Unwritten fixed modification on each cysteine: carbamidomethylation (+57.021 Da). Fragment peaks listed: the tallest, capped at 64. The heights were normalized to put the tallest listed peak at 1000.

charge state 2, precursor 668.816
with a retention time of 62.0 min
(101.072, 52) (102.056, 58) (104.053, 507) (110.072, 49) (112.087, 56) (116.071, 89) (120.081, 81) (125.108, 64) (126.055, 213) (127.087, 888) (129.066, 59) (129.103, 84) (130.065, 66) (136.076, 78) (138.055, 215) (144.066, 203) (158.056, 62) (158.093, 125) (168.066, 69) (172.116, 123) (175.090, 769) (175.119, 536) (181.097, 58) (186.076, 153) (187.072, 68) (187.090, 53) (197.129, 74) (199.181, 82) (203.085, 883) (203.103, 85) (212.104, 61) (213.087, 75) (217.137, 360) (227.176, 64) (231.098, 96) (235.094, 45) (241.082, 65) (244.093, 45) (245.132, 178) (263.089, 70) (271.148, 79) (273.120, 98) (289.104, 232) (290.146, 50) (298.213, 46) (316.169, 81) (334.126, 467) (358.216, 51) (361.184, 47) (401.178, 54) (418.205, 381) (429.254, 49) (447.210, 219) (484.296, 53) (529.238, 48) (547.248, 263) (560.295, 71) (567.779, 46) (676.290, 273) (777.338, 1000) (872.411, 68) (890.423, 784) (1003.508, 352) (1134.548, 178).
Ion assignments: y7 777.34 | b2 203.09 | y8 890.42 | a2 175.09 | y1 175.12 | immonium M 104.05 | b3 334.13 | y4 418.21 | internal ML-CO 217.14 | y9 1003.51 | y6 676.29 | y5 547.25 | b4 447.21 | internal ML 245.13 | y10 1134.55 | y1-NH3 158.09 | y2-NH3 273.12 | internal TE 231.10 | internal TE-CO 203.10 | internal LL-CO 199.18 | internal TE-H2O 213.09 | b5 560.30 | internal MM 263.09 | y8-H2O 872.41 | internal EG 187.07 | internal LL 227.18 | internal GA 129.07 | immonium E 102.06 | immonium R-NH3 112.09 | y4-NH3 401.18 | internal GA-CO 101.07 | internal MLL 358.22 | y2 290.15 | y5-H2O 529.24 | y3 361.18 | y10(2+) 567.78 | internal MM-CO 235.09 | internal GAD 244.09
Peptide call: AMMLLTEEGADR
Reliability: secure
Modifications: none; Share of listed intensity explained: 73%; Cleavages seen: 10 of 11; Source protein: Adenylosuccinate lyase (bma-adsl-1, A0A0I9N4H5); Protein positions: 385-396; Organism: Brugia malayi; Measured neutral mass: 1335.617 Da; Order taken from the database: A1-M2

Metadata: organism=Brugia malayi. Sample details: material: microfilariae; time: microfilariae; treatment: PNGase F deglycosylation in 18O water; extract: total tryptic peptides (no enrichment). Enzyme: trypsin. Note that the data were acquired on Q Exactive with HCD fragmentation.